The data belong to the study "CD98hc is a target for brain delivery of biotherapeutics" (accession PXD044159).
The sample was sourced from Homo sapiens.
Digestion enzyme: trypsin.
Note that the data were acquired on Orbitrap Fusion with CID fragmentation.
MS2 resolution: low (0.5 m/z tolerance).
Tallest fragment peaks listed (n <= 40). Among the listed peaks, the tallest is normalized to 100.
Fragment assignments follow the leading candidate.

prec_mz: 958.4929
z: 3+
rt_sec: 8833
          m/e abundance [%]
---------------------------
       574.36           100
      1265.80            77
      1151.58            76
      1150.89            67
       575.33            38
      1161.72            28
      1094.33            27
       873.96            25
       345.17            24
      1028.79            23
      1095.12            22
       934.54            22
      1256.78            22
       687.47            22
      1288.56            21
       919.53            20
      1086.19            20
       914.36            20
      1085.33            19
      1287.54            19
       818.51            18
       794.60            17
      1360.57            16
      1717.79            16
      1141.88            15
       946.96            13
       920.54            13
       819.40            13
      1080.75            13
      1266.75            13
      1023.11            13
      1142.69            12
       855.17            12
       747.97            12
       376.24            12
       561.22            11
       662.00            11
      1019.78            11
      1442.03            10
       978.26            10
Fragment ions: 376.24: y1 +K[+229.1629] | 574.36: y3 +PT | 687.47: y4 +I | 818.51: y5 +M | 919.53: y6 +T | 345.17: b1 +[+229.1629]-N[+0.9840] | 1287.54: b9 | 978.26: b16^2 | 1028.79: b17^2 +T | 1094.33: b18^2 +M | 1150.89: b19^2 +I | 575.33: y3 M+1 | 920.54: y6 M+1
Proposed peptide: [+229.1629]-N[+0.9840]GLPYFSYDLGSGDTHTMIPTK[+229.1629]
Est. probability: 0.70
Neutral mass: 2872.457 Da